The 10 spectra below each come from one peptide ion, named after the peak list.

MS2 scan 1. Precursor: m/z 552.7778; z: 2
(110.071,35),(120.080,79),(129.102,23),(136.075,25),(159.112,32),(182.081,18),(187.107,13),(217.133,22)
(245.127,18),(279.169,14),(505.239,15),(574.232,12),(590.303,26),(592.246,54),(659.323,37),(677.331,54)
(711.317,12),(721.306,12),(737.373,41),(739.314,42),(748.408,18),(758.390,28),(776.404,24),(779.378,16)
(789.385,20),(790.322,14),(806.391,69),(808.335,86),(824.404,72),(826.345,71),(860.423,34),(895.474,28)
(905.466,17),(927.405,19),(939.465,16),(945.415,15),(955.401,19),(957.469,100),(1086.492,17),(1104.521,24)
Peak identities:
ion	m/z
immonium H	110.071
immonium F	120.080
immonium Y	136.075
internal SV-28	159.112
y1	182.081
internal SV	187.107
a2	217.133
b2	245.127
y4	505.239
internal PANVAH	590.303
b7	737.373
y7	789.385
b8-18	806.391
b8	824.404
y8	860.423
b9-18	905.466
y9-18	939.465
y9	957.469
Potential peptides:
- FPANVAHSVY [0.99]
Molecular formula: C52H73N13O14 | Bond coverage: 7 of 9 | Source protein: PRELI domain-containing protein 1, mitochondrial (PRELID1, Q9Y255)

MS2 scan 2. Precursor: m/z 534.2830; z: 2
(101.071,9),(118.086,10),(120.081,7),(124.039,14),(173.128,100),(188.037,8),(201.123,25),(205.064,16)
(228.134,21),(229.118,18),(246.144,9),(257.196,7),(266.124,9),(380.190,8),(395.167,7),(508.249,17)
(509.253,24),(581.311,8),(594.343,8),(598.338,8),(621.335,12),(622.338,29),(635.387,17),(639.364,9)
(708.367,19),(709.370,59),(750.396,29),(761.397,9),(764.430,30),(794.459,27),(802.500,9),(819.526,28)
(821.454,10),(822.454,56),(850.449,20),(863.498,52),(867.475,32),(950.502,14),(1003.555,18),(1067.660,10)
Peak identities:
ion	m/z
immonium F	120.081
b2	205.064
y5	635.387
y6	764.430
y7	863.498
Potential peptides:
- GM[+15.9949]VETRVFL [0.90]
Molecular formula: C47H78N12O14S | Bond coverage: 3 of 8 | Source protein: Guanine nucleotide-binding protein subunit alpha-13 (GNA13, Q14344)

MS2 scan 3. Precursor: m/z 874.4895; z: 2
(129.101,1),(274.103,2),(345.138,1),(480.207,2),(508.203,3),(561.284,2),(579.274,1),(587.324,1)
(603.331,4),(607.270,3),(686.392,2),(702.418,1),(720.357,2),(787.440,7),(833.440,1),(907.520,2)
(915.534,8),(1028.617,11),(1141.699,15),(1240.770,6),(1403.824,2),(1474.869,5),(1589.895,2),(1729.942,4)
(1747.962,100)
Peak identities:
ion	m/z
b3	274.103
b4	345.138
a5	480.207
b5	508.203
a6	579.274
y5	587.324
b6	607.270
y6	686.392
y12(2+)	702.418
b7	720.357
y7	787.440
b8	833.440
y8	915.534
y9	1028.617
y10	1141.699
y11	1240.770
y12	1403.824
y13	1474.869
y14	1589.895
prec	1747.962
Potential peptides:
- TGDAYVILKTVQLRNG [0.99]
Molecular formula: C77H130N22O24 | Bond coverage: 10 of 15

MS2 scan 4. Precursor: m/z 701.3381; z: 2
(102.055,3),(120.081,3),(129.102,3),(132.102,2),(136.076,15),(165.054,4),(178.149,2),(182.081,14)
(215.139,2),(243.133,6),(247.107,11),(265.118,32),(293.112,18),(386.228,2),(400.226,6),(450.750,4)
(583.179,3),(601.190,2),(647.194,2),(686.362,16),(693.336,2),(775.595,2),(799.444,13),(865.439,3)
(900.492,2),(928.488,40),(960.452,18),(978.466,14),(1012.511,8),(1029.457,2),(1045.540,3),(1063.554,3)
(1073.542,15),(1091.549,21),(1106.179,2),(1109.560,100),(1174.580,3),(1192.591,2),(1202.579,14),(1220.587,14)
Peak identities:
ion	m/z
a1	102.055
immonium F	120.081
immonium Y	136.076
y1	182.081
internal EL-28	215.139
internal EL	243.133
a2	265.118
b2	293.112
internal PFRVGE	686.362
b5	693.336
y7	865.439
b8-18	960.452
b8	978.466
y8	1012.511
a9	1063.554
b9-18	1073.542
b9	1091.549
y9	1109.560
a10	1192.591
b10-18	1202.579
b10	1220.587
Potential peptides:
- EYPFRVGELEY [0.99]
Molecular formula: C66H92N14O20 | Bond coverage: 7 of 10 | Source protein: TPR and ankyrin repeat-containing protein 1 (TRANK1, O15050)

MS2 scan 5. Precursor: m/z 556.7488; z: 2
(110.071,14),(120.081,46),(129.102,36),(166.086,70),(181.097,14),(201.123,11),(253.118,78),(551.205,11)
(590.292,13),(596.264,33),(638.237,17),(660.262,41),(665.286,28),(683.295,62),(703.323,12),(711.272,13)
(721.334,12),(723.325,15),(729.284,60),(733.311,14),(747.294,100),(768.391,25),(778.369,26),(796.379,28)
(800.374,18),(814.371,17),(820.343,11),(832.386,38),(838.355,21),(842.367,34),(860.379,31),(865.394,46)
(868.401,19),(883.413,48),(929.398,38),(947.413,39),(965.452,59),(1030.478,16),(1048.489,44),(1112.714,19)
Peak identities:
ion	m/z
immonium H	110.071
immonium F	120.081
y1	166.086
b2-64	181.097
internal SL	201.123
y2	253.118
y5	590.292
b5-64	596.264
b5	660.262
b6-64	683.295
y6-18	703.323
y6	721.334
b6-18	729.284
b6	747.294
b7-64	796.379
a7	832.386
b7-18	842.367
b7	860.379
y7	868.401
b8-64	883.413
b8-18	929.398
b8	947.413
y8	965.452
Potential peptides:
- M[+15.9949]PFMHSLSF [0.99]
Molecular formula: C51H73N11O13S2 | Bond coverage: 8 of 8 | Source protein: Histone-lysine N-methyltransferase ASH1L (ASH1L, Q9NR48)

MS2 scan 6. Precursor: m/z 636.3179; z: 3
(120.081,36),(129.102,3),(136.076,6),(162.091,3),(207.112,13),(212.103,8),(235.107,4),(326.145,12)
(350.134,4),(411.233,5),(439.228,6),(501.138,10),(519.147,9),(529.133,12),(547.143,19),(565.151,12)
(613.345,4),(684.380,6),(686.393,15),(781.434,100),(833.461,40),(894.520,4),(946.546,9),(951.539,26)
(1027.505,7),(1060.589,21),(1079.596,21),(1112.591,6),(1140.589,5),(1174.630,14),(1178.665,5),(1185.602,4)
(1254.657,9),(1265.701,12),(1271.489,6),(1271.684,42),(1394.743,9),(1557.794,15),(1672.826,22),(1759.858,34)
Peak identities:
ion	m/z
immonium F	120.081
y1-18	129.102
immonium Y	136.076
a2	207.112
b2	235.107
b3	350.134
y4	613.345
y5	684.380
y6	781.434
y7	894.520
y8	951.539
y9	1079.596
y10	1178.665
y11	1265.701
y12	1394.743
y13	1557.794
y14	1672.826
y15	1759.858
Potential peptides:
- FSDYESVQGLPAFRYK [0.99]
Molecular formula: C89H127N21O26 | Bond coverage: 12 of 15 | Source protein: Lysosome membrane protein 2 (SCARB2, Q14108)

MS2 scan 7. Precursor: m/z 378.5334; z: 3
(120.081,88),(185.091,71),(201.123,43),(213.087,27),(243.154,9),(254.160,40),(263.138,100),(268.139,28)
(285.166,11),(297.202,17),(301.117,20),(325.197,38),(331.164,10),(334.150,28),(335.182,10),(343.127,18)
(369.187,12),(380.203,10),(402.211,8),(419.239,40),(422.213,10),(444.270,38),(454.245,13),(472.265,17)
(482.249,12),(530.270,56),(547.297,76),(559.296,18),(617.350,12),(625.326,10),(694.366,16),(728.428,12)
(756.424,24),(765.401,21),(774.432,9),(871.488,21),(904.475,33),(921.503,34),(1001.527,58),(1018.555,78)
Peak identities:
ion	m/z
immonium F	120.081
a2	185.091
b2	213.087
internal PR	254.160
y2	263.138
internal QR	285.166
internal PRA	325.197
b3	369.187
y3-17	402.211
y3	419.239
b4-18	422.213
internal PRAF	472.265
y4-17	530.270
y4	547.297
y5	694.366
internal PRAFQR	756.424
y6	765.401
y7-17	904.475
y7	921.503
y8-17	1001.527
y8	1018.555
Potential peptides:
- DPRAFQRPF [0.99]
Molecular formula: C52H76N16O13 | Bond coverage: 7 of 8 | Source protein: Zinc finger MIZ domain-containing protein 1 (ZMIZ1, Q9ULJ6)

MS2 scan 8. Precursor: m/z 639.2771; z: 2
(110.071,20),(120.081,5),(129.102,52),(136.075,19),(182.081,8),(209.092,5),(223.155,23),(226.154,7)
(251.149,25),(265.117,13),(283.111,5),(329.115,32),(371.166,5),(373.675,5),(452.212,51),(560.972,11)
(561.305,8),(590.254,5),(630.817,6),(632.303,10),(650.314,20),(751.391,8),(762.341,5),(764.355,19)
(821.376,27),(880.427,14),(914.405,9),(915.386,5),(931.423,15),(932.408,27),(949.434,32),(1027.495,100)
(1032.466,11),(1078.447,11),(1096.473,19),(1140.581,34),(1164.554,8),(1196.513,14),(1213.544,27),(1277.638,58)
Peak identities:
ion	m/z
immonium Y	136.075
y1	182.081
b2	209.092
y2-64	265.117
y2	329.115
b7-18(2+)	373.675
b4	452.212
b6-18	632.303
b6	650.314
y7-64	762.341
b7	764.355
b8	821.376
b9-18	931.423
b9-17	932.408
b9	949.434
b10-64	1032.466
b10-18	1078.447
b10	1096.473
Potential peptides:
- [-17.0265]-QPKDPTNGQM[+15.9949]Y [0.99]
Molecular formula: C54H80N14O20S | Bond coverage: 7 of 10 | Source protein: Ubiquitin conjugation factor E4 A (UBE4A, Q14139)

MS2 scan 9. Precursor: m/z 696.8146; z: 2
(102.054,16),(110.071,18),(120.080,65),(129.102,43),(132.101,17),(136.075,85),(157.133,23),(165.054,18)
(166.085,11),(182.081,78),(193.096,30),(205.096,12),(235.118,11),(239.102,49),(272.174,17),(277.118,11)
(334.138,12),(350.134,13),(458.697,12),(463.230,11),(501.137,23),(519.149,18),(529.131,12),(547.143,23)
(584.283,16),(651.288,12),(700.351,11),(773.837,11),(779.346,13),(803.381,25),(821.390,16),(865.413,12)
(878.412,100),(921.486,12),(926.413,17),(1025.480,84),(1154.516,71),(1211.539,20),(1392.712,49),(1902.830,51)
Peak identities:
ion	m/z
immonium E	102.054
immonium H	110.071
immonium F	120.080
immonium Y	136.075
y1	182.081
internal GF	205.096
internal PH	235.118
y2	239.102
internal FE	277.118
internal GFE	334.138
y3-18	350.134
b4	463.230
internal PHEWT	651.288
b7-18	803.381
b7	821.390
b8	878.412
b9	1025.480
b10	1154.516
b11	1211.539
Potential peptides:
- VPHEWTAGFEGY [0.99]
Molecular formula: C66H85N15O19 | Bond coverage: 6 of 11 | Source protein: Cytokine receptor-like factor 3 (CRLF3, Q8IUI8)

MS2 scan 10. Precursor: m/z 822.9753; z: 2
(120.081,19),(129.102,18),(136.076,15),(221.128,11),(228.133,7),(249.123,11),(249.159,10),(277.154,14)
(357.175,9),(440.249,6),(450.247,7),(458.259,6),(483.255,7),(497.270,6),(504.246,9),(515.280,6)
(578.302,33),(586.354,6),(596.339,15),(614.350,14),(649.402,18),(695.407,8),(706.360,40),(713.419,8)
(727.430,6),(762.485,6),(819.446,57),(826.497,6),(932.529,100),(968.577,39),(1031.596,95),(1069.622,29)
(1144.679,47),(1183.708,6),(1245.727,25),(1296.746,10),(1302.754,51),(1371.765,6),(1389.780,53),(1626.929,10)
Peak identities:
ion	m/z
immonium F	120.081
a2	129.102
y4	450.247
y9-17(2+)	458.259
b6-18	483.255
y6	578.302
a7	586.354
b7-18	596.339
b7	614.350
y7	706.360
b8	713.419
y8	819.446
b9	826.497
y9	932.529
y10	1031.596
y11	1144.679
y12	1245.727
y13	1302.754
y14-18	1371.765
y14	1389.780
Potential peptides:
- VGVSGTLVLLQGARGFA [0.99]
Molecular formula: C74H125N21O21 | Bond coverage: 10 of 16 | Source protein: Monocyte differentiation antigen CD14 (CD14, P08571)

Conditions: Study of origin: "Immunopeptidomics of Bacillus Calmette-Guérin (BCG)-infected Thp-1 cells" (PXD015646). Peptides analyzed as is, no protease digest. The instrument used was Orbitrap Fusion Lumos.